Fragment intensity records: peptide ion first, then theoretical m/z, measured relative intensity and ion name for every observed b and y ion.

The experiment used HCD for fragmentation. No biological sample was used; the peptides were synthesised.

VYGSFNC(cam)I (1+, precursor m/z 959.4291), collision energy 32
263.139;50.5 b2, 292.133;100.0 y2
320.160;26.4 b3, 406.175;62.7 y3
407.193;22.4 b4, 553.244;12.9 y4
668.304;15.9 b6, 697.297;6.0 y6
828.334;8.5 b7

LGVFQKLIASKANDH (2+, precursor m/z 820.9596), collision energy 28
156.077;100.0 y1, 270.181;11.6 b3
271.104;9.7 y2, 456.184;9.8 y4
673.403;21.0 b6, 686.373;20.7 y12++
742.348;31.0 y7, 743.425;23.6 b14++
786.487;13.7 b7, 855.432;28.3 y8
899.571;12.5 b8, 968.516;31.0 y9
1096.611;26.5 y10, 1256.772;11.2 b12

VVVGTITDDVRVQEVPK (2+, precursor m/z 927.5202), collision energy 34
147.113;13.9 y1, 199.144;56.3 b2
244.166;100.0 y2, 298.213;6.1 b3
343.234;9.7 y3, 355.234;5.5 b4
456.282;4.8 b5, 472.277;3.0 y4
535.304;4.8 y9++, 592.817;1.7 y10++
600.335;1.9 y5, 643.341;2.1 y11++
699.404;1.2 y6, 699.883;2.3 y12++
750.407;3.2 y13++, 756.407;2.1 b14++
778.918;8.4 y14++, 828.452;16.1 y15++
855.505;4.4 y7, 877.986;2.9 y16++
954.573;25.3 y8, 1069.600;10.1 y9
1184.627;10.4 y10, 1254.705;1.3 b12
1285.675;32.4 y11, 1382.764;2.5 b13
1398.759;14.1 y12, 1499.806;6.3 y13
1511.806;23.8 b14, 1556.828;18.2 y14
1610.875;17.9 b15, 1655.896;12.6 y15

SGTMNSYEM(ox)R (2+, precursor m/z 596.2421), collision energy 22
145.061;4.0 b2, 175.119;7.6 y1
246.108;45.4 b3, 322.154;16.5 y2
377.149;12.9 b4, 408.171;3.3 y6++
451.197;28.4 y3, 473.691;23.3 y7++
491.192;12.0 b5, 524.215;36.2 y8++
552.726;6.8 y9++, 578.224;20.7 b6
614.260;48.1 y4, 701.292;64.1 y5
741.287;1.4 b7, 815.335;100.0 y6
870.330;2.5 b8, 946.376;35.9 y7
1017.365;1.4 b9, 1047.423;2.5 y8